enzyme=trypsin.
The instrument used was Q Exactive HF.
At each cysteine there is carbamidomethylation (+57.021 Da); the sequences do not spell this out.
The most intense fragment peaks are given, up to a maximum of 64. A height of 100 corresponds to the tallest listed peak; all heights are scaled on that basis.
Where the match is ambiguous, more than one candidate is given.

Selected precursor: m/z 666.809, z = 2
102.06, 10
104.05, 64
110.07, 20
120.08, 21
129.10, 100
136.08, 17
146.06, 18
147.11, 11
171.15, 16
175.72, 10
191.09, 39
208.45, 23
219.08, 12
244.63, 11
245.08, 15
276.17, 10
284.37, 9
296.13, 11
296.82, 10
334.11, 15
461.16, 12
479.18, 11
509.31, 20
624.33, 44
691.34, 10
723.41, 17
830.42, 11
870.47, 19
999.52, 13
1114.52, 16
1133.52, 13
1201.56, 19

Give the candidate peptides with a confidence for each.
MSDEFVDSFKK, 0.99

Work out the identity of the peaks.
129.10 -> y1-H2O, 104.05 -> imm(M), 624.33 -> y5, 191.09 -> a2, 120.08 -> imm(F), 509.31 -> y4, 1201.56 -> y10, 870.47 -> y7, 723.41 -> y6, 1114.52 -> y9, 245.08 -> internal DE, 334.11 -> b3, 999.52 -> y8, 219.08 -> b2, 147.11 -> y1, 479.18 -> internal SDEF, 102.06 -> imm(E), 276.17 -> internal FK

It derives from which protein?
Bcl2-associated agonist of cell death (BAD, Q92934), residues 117 to 127.

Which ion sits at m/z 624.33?
m/z 624.33 is y5: the last 5 residues (DSFKK), charge 1+.